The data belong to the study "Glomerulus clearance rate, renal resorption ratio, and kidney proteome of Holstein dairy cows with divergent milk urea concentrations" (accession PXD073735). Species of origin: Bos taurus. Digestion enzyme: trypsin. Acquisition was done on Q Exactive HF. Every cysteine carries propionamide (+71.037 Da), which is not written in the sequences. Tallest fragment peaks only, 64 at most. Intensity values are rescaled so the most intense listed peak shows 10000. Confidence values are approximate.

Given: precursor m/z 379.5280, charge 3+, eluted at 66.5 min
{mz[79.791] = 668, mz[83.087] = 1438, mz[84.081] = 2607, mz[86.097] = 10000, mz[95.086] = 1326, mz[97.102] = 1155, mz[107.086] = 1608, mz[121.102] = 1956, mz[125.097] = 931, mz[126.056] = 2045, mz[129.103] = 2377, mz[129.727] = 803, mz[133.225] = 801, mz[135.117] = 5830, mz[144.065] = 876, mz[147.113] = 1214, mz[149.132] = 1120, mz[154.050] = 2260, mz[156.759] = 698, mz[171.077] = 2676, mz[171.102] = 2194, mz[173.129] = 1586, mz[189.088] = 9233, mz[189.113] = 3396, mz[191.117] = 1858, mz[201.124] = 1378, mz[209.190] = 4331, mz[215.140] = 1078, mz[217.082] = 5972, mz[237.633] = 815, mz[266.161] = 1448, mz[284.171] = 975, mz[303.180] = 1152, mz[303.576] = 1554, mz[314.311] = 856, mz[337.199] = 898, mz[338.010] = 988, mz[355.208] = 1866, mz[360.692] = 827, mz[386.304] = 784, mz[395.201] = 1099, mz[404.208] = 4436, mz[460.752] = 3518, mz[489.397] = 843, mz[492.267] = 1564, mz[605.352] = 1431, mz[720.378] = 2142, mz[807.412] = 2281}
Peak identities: [(147.113, "y1 +K"), (284.171, "y2 +H"), (355.208, "y3 +A"), (492.267, "y4 +H"), (605.352, "y5 +L"), (303.180, "y5(2+)"), (720.378, "y6 +D"), (360.692, "y6(2+)"), (807.412, "y7 +S"), (404.208, "y7(2+)"), (460.752, "y8(2+) +L"), (217.082, "b2 +SE"), (129.103, "y1-H2O"), (266.161, "y2-H2O"), (337.199, "y3-H2O"), (395.201, "y7-H2O(2+)"), (189.088, "a2"), (173.129, "internal LS-CO"), (201.124, "internal LS"), (84.081, "K-NH3 immonium"), (86.097, "L/I immonium")]
Best candidate: SELSDLHAHK - 99%
Precursor neutral mass: 1135.562 Da